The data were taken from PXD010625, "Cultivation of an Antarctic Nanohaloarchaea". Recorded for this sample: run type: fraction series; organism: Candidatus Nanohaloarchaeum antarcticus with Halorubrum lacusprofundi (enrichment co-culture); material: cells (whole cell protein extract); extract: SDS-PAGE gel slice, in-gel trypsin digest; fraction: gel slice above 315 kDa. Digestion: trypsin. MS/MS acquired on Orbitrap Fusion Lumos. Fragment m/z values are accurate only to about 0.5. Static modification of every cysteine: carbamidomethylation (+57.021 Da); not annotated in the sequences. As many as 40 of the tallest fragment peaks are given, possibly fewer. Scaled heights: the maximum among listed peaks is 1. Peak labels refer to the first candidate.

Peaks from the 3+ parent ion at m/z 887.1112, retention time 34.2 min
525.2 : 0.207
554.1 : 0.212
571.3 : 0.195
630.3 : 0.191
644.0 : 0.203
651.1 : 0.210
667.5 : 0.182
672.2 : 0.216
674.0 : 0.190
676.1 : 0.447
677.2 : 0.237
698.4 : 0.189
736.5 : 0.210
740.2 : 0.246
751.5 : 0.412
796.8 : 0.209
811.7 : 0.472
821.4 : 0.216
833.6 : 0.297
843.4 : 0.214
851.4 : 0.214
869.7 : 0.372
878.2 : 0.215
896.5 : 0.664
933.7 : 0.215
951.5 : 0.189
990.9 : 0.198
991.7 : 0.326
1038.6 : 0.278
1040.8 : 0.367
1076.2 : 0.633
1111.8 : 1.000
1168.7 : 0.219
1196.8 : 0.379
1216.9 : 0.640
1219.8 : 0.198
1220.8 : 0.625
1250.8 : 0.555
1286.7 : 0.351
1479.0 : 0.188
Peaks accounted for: y5 at 571.3; y8 +PEV at 896.5; y11 +PEK at 1250.8; y14^2 +GGN at 740.2; y15^2 +N at 796.8; y17^2 +CL at 933.7; y18^2 +D at 990.9; y19^2 +V at 1040.8; y20^2 +A at 1076.2; y21^2 +A at 1111.8; y23^2 +PL at 1216.9; y23^3 at 811.7
Candidate peptides:
#1 GAVPLAAVDCLNGGNPEKPEVYGGFK | highly likely, 90%
Molecular formula: C118H183N31O37S; Monoisotopic mass: 2658.3112 Da; Mass error: +0.2 ppm; Bonds covered: 11 of 25; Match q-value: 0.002; Measured neutral mass: 2658.312 Da; Stretches of unproven order: G1-V3, P4-L5, C10-L11, G13-N15, P16-K18, P19-V21, Y22-K26